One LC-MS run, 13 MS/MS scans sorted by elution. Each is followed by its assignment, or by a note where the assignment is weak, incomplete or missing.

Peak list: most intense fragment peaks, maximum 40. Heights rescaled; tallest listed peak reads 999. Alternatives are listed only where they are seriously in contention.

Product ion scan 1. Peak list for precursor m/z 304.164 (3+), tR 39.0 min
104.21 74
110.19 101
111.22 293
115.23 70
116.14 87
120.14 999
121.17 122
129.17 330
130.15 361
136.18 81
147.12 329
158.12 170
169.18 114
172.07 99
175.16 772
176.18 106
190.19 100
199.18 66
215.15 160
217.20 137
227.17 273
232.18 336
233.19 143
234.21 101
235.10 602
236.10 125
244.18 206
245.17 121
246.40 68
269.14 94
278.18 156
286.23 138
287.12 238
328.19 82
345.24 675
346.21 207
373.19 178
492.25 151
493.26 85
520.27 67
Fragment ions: none made
Best match: none found
Observed mass: 909.470 Da

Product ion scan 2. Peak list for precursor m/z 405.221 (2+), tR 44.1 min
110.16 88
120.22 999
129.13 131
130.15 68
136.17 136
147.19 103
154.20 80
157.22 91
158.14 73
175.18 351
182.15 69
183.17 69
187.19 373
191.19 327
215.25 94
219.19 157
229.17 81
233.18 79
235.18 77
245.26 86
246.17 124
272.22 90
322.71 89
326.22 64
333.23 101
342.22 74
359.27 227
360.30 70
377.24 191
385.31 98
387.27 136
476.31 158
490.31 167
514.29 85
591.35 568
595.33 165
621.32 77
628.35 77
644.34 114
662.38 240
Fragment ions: 175.18 (y(1) +R), 246.17 (y(2) +A), 359.27 (y(3) +L), 490.31 (y(4) +M), 591.35 (y(5) +T), 662.38 (y(6) +A), 219.19 (b(2) +FA), 157.22 (y(1)-H2O), 229.17 (y(2)-NH3), 342.22 (y(3)-NH3), 644.34 (y(6)-H2O), 191.19 (a(2)), 360.30 (y(3) 13C)
Best match: FATMLAR, probability 0.95
Calculated mass: 808.4265 Da | Share of listed intensity explained: 40% | Observed mass: 808.427 Da

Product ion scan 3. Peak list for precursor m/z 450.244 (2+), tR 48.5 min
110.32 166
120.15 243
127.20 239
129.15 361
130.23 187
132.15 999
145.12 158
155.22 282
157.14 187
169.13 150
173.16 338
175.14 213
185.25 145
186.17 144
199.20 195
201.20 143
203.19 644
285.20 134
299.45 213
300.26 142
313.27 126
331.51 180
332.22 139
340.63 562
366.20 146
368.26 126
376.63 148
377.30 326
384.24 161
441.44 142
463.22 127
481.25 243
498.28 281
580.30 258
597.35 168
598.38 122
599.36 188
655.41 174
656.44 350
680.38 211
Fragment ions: none made
Best match: no confident match
Observed mass: 898.473 Da

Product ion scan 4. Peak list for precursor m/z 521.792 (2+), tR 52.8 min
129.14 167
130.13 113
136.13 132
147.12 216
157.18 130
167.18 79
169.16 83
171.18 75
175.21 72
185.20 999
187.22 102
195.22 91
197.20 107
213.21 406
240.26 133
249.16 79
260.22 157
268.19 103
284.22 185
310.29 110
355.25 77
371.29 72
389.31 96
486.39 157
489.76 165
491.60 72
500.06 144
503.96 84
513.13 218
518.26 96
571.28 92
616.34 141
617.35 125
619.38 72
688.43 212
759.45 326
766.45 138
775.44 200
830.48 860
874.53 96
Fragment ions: none made
Best match: unidentified
Observed mass: 1041.569 Da

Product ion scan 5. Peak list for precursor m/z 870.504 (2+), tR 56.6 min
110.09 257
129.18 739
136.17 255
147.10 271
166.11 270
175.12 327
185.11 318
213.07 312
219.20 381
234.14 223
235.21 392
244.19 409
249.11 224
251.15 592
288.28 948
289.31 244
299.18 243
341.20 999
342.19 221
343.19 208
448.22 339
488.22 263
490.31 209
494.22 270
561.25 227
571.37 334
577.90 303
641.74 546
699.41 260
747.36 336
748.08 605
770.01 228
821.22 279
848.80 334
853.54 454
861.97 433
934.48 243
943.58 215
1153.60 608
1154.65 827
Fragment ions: none made
Best match: no peptide assigned
Observed mass: 1738.993 Da

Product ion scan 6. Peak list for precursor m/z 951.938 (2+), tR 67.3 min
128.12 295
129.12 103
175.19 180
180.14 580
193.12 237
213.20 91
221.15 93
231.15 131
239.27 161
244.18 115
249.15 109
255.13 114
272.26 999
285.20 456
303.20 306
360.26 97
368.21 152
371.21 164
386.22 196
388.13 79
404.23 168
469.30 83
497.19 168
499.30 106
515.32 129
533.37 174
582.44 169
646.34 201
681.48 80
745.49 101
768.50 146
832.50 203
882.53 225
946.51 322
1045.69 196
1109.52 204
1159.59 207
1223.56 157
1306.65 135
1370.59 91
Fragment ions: 175.19 (y(1) +R), 303.20 (y(3) +GA), 533.37 (y(5) +TE), 285.20 (b(3) +LNG), 1223.56 (b(12)), 1370.59 (b(13) +F), 515.32 (y(5)-H2O), 499.30 (b(5)-H2O), 388.13 (a(4))
Best match: LNGMTVNTM(ox)ASSFTEGAR, probability 0.45
Observed mass: 1901.861 Da

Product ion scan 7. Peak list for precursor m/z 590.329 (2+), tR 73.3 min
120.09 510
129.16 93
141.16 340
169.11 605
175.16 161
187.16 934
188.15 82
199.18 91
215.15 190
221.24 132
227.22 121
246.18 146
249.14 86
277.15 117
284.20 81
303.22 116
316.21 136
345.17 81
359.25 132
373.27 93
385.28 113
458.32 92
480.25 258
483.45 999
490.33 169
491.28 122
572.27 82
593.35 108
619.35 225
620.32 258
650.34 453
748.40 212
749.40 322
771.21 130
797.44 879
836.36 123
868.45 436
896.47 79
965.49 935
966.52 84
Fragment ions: 175.16 (y(1) +R), 480.25 (y(4) +GTF), 593.35 (y(5) +L), 650.34 (y(6) +G), 797.44 (y(7) +F), 868.45 (y(8) +A), 965.49 (y(9) +P), 483.45 (y(9)++), 215.15 (b(2) +TI), 187.16 (a(2)), 284.20 (a(3)), 120.09 (immonium F), 966.52 (y(9) 13C)
Best match: TIPAFGLGTFR, probability 0.99
Calculated mass: 1178.6448 Da | Share of listed intensity explained: 58% | Observed mass: 1178.643 Da

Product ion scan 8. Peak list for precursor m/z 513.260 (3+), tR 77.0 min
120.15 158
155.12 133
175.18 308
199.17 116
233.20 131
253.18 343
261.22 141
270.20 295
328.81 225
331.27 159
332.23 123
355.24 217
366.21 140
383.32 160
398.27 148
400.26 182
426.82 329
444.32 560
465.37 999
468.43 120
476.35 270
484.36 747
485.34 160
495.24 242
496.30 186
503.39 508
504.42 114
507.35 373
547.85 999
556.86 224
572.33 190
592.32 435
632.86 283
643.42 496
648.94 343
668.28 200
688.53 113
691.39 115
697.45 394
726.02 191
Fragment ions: none made
Best match: unknown
Observed mass: 1536.758 Da

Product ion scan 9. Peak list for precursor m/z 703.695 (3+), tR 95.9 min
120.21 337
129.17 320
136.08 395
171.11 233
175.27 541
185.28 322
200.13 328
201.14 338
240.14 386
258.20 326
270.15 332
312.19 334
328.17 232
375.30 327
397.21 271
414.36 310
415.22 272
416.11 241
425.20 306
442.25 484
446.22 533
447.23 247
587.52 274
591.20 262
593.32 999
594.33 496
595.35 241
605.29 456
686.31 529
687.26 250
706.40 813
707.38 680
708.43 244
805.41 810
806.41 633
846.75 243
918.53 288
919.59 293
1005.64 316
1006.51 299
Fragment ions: none made
Best match: unidentified
Observed mass: 2108.063 Da

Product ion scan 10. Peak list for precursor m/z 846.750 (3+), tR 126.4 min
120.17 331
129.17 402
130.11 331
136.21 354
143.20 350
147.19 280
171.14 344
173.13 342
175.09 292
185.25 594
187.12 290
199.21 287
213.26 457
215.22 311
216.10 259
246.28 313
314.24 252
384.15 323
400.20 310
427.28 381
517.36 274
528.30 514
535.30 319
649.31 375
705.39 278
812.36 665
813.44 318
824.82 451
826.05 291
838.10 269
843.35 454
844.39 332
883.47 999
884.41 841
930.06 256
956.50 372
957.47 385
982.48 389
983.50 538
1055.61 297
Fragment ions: none made
Best match: no reliable match
Observed mass: 2537.228 Da

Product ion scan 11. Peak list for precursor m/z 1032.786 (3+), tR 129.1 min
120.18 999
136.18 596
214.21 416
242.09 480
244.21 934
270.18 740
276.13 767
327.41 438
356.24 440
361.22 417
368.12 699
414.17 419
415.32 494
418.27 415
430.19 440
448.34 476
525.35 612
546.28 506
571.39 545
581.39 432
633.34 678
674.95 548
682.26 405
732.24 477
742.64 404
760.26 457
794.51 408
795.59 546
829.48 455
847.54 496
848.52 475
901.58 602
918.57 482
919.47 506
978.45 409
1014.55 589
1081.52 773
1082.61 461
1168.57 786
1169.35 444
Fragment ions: none made
Best match: unidentified
Observed mass: 3095.336 Da

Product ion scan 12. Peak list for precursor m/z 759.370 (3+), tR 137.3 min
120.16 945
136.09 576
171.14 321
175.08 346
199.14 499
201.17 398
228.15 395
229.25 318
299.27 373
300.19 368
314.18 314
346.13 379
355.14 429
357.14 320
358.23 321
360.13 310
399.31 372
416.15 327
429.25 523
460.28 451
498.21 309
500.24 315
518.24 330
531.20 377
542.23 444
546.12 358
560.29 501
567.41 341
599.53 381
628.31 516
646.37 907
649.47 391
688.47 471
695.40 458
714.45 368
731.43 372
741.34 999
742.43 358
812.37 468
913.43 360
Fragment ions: none made
Best match: none found
Observed mass: 2275.088 Da

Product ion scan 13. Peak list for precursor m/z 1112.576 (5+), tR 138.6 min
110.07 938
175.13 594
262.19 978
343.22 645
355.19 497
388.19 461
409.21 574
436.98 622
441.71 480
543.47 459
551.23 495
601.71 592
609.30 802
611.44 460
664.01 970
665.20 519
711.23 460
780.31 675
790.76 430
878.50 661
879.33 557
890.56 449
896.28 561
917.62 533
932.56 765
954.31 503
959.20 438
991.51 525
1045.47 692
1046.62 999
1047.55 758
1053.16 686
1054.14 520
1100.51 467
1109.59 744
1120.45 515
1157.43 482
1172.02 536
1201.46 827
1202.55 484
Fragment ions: none made
Best match: no peptide assigned
Observed mass: 5557.844 Da

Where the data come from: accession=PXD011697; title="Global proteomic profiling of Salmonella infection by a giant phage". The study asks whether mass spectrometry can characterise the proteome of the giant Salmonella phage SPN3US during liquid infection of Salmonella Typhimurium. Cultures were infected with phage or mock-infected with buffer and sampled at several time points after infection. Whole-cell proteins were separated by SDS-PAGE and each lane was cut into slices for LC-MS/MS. Peptides were produced with trypsin as the protease. The mass spectrometer was Orbitrap Fusion Lumos. Low-resolution MS/MS; allow 0.5 m/z on fragment masses.